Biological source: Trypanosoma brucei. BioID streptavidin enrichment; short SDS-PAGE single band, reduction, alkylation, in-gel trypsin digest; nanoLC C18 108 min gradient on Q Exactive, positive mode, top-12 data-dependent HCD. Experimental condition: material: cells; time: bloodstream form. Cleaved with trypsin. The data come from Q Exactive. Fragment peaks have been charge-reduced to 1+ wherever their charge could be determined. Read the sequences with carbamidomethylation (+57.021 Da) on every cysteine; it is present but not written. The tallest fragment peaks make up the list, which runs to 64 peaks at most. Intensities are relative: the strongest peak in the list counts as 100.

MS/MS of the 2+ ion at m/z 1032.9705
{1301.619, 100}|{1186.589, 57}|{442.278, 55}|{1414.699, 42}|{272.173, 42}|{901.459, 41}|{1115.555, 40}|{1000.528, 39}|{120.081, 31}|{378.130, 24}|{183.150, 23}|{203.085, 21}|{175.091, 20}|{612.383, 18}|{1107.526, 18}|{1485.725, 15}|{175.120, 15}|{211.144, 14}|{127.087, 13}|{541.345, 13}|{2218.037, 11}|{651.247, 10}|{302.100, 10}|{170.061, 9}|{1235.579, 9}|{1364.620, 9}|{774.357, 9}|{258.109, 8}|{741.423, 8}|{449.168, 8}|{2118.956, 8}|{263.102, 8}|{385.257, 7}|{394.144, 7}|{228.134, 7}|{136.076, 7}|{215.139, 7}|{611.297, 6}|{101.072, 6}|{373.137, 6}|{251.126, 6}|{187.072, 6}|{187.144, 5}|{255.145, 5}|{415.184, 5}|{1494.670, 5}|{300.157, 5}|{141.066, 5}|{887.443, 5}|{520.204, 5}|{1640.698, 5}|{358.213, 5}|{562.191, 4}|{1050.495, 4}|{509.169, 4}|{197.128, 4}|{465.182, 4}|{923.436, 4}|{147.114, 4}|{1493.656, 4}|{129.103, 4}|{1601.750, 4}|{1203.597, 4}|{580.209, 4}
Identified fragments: 1301.619 [y12] | 1186.589 [y11] | 442.278 [y4] | 1414.699 [y13] | 272.173 [y2] | 901.459 [y8] | 1115.555 [y10] | 1000.528 [y9] | 120.081 [immonium F] | 378.130 [internal-FDD] | 183.150 [internal-LP-CO] | 203.085 [b2] | 175.091 [a2] | 612.383 [y6] | 1485.725 [y14] | 175.120 [y1] | 211.144 [internal-LP] | 541.345 [y5] | 651.247 [b6] | 302.100 [internal-DDA] | 741.423 [y7] | 449.168 [internal-FDDA] | 263.102 [internal-FD] | 385.257 [y3] | 394.144 [internal-MFD] | 228.134 [internal-AVG] | 187.072 [internal-DA] | 255.145 [y2-NH3] | 415.184 [internal-DDAL] | 300.157 [internal-DAL] | 562.191 [b5-H2O] | 509.169 [internal-MFDD] | 465.182 [b4] | 580.209 [b5]
Candidate: AMFDDALDADVCEAVGLPR [near certain]
Chemical formula: C87H137N23O31S2
Calculated mass: 2063.9292 Da
Error: -1.3 ppm
Share of listed intensity explained: 78%
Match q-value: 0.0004
Protein: Flagellar attachment zone protein 1 conserved domain-containing protein (1F7.250, Q586D0)
Organism: Trypanosoma brucei
Measured neutral mass: 2063.926 Da